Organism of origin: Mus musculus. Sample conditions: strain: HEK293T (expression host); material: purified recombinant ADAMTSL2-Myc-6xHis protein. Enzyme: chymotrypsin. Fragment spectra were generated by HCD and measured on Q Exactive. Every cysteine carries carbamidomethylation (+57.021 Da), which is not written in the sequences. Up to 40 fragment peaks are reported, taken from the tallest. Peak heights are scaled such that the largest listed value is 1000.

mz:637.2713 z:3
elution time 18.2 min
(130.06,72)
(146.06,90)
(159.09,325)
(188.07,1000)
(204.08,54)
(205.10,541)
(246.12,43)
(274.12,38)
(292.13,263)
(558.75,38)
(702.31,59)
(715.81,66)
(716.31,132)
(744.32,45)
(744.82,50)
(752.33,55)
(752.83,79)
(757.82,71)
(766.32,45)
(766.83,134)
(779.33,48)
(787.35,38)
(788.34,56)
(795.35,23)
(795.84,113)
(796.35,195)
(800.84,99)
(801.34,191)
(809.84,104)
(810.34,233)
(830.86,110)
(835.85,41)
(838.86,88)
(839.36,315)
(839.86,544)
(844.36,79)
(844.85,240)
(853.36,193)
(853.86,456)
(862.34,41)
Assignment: CAGRECQPRWETSSW [very likely, 90%]
PTMs: only the fixed ones | Formula: C79H116N26O26S2 | Calculated monoisotopic mass: 1908.7996 Da | Organism: Mus musculus | Observed mass: 1908.792 Da | Residues whose order the peaks leave open: C1-A2, G3-Q7, P8-E11
Ion assignments:
(130.06,72) [?]
(146.06,90) [?]
(159.09,325) [immonium W]
(188.07,1000) [?]
(204.08,54) [a2]
(205.10,541) [y1]
(246.12,43) [?]
(274.12,38) [y2-H2O]
(292.13,263) [y2]
(558.75,38) [?]
(702.31,59) [?]
(715.81,66) [b11++]
(716.31,132) [?]
(744.32,45) [?]
(744.82,50) [?]
(752.33,55) [?]
(752.83,79) [?]
(757.82,71) [b12-NH3++]
(766.32,45) [b12++]
(766.83,134) [?]
(779.33,48) [?]
(787.35,38) [?]
(788.34,56) [?]
(795.35,23) [?]
(795.84,113) [?]
(796.35,195) [?]
(800.84,99) [b13-H2O++]
(801.34,191) [b13-NH3++]
(809.84,104) [b13++]
(810.34,233) [?]
(830.86,110) [y13-H2O++]
(835.85,41) [?]
(838.86,88) [?]
(839.36,315) [?]
(839.86,544) [y13++]
(844.36,79) [b14-H2O++]
(844.85,240) [b14-NH3++]
(853.36,193) [b14++]
(853.86,456) [?]
(862.34,41) [b7]